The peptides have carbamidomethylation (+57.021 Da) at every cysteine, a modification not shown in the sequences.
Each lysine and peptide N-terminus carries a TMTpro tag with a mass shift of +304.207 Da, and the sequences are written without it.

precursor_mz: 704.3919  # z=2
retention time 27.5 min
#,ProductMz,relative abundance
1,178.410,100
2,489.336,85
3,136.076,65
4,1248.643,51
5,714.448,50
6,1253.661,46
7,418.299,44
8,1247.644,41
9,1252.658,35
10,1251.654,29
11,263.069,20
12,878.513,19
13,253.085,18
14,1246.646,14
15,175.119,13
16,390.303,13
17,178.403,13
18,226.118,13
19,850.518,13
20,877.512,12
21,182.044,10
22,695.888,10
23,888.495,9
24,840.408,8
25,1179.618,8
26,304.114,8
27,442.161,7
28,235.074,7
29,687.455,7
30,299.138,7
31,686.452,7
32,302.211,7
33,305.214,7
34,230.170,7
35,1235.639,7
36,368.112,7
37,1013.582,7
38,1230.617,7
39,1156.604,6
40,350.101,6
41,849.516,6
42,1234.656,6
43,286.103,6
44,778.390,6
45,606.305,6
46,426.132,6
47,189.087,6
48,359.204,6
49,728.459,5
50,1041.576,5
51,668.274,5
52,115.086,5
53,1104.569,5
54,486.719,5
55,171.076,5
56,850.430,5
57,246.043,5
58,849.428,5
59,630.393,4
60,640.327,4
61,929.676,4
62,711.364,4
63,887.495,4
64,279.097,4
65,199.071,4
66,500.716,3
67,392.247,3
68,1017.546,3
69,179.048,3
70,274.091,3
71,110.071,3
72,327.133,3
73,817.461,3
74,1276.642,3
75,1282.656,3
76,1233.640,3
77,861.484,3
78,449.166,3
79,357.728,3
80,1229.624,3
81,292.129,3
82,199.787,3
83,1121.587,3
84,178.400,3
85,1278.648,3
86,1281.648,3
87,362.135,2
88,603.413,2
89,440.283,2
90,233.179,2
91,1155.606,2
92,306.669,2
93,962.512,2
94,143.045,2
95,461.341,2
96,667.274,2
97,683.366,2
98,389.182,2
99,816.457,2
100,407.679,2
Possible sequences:
  SEAGEALSALR (fairly confident, 90%)
Mods: only the fixed ones | Formula: C53[13C]7H103N15[15N]2O21 | Precursor mass error: +0.2 ppm | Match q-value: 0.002 | Species: Homo sapiens | Residues the ladder does not order: G4-E5, S8-L10
Matched peaks:
y1 175.119
y6 630.393
y8 816.457
y9 887.495
b1 392.247
b5 778.390
b6 849.428
b7 962.512
intact tag 305.214
b6 M+1 850.430

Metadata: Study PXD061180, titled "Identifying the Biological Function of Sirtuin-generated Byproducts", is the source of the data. Sample from Homo sapiens. Experimental condition: strain: HCT116; material: cell lysate; extract: soluble fraction after 48-58 °C heat gradient; multiplexed treatments: water control, O-acetyl-ADP-ribose, ADP-ribose, nicotinamide, NAD, AMP (1 mM each). Proteolysis was carried out with trypsin. Instrument and fragmentation method: Orbitrap Fusion Lumos, HCD.